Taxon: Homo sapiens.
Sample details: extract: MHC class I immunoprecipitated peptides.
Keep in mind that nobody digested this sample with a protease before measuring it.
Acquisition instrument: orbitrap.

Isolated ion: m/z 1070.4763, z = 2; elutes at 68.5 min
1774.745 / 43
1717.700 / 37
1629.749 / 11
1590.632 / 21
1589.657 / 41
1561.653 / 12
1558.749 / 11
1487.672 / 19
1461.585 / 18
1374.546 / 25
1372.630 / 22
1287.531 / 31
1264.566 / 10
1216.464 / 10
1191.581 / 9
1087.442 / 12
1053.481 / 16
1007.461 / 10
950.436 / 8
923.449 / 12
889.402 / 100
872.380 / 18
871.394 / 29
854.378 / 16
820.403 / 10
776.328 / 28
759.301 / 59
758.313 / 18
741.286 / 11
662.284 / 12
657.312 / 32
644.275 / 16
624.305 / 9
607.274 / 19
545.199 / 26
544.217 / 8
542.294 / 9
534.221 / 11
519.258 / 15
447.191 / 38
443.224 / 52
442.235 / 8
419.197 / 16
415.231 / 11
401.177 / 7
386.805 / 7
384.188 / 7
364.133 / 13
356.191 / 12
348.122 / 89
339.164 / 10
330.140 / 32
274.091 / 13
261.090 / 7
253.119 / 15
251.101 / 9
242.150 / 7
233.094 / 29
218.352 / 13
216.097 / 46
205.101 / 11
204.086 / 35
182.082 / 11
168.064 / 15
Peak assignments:
182.08: y1+
233.09: b2-H2O+
242.15: internal GLA
251.10: b2+
253.12: y2+
348.12: internal SME
364.13: b3-H2O+
401.18: internal SQQG
644.28: b11++
871.39: y16-NH3++
1053.48: y10+
1087.44: b9+
1191.58: y11-H2O+
1287.53: b11+
1372.63: y12+
1374.55: b12+
1461.59: b13+
1487.67: y13+
1561.65: a14+
1589.66: b14+
1629.75: y15+
1717.70: b15+
1774.75: b16+
Sequence: YSMEAADYREASSQQGLAY (prob. 90%)
Mods: none
Formula: C91H134N24O34S
Bond coverage: 13 of 18
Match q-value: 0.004
Order taken from the database: Y1-S2, M3-E4, Y8-R9, E10-A11